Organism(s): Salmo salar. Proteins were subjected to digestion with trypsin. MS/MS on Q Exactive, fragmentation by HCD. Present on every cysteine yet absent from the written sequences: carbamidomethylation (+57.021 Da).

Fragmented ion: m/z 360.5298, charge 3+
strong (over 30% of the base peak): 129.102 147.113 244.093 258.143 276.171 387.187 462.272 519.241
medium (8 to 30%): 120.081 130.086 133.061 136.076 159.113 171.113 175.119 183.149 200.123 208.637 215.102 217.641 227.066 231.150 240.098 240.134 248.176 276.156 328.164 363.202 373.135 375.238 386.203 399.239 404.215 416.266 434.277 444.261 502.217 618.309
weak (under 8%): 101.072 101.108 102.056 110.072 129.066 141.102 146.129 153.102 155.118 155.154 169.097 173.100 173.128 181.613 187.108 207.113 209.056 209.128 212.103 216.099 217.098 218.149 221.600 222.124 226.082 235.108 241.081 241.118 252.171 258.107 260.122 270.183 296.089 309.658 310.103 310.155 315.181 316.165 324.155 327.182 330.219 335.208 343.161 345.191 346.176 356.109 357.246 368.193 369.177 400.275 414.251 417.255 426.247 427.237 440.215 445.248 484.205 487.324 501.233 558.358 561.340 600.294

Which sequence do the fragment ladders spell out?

A precursor at m/z 360.5298 with charge 3+ means a neutral mass of 1078.568 Da.

Beginning at water plus a proton (19.018), read the y ions from the C-terminus:
y1 147.113: +128.095 = K
y2 276.156: +129.043 = E
y3 404.215: +128.059 = Q
y4 519.241: +115.026 = D
y5 618.309: +99.068 = V
The last y ion falls 461.27 short of MH+, which corresponds to a gap that this step does not resolve

Take a proton (1.007) as the start and read the b series from the N-terminus:
b2 276.171: +275.164 = tentatively F + K, order unknown
b3 363.202: +87.031 = S
b4 462.272: +99.070 = V
b5 561.340: +99.068 = V

From these steps alone: <gap 275.164>SVVDQEK.

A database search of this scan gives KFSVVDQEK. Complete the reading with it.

275.164 = KF (calculated 275.163)
The peptide's calculated mass is 1078.566 Da.

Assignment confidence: 99%
Marked peaks: immonium Q at 101.072, a1 at 101.108, immonium E at 102.056, immonium F at 120.081, y1-H2O at 129.102, y1-NH3 at 130.086, y1 at 147.113, int SV-CO at 159.113, int SV-H2O at 169.097, b3-H2O²⁺ at 173.100, int SV at 187.108, int FS-CO at 207.113, int VD at 215.102, int DQ-CO at 216.099, int FS-H2O at 217.098, int FS at 235.108, int QE-H2O at 240.098, int DQ at 244.093, a2 at 248.176, int QE at 258.107, y2-H2O at 258.143, y4²⁺ at 260.122, y2 at 276.156, b2 at 276.171, y5²⁺ at 309.658, a3 at 335.208, int VDQ at 343.161, b3-H2O at 345.191, b3-NH3 at 346.176, b3 at 363.202, int DQE at 373.135, y3-H2O at 386.203, y3-NH3 at 387.187, y3 at 404.215, a4 at 434.277, b4-H2O at 444.261, b4-NH3 at 445.248, b4 at 462.272, y4-H2O at 501.233, y4-NH3 at 502.217, y4 at 519.241, b5 at 561.340, y5-H2O at 600.294, y5 at 618.309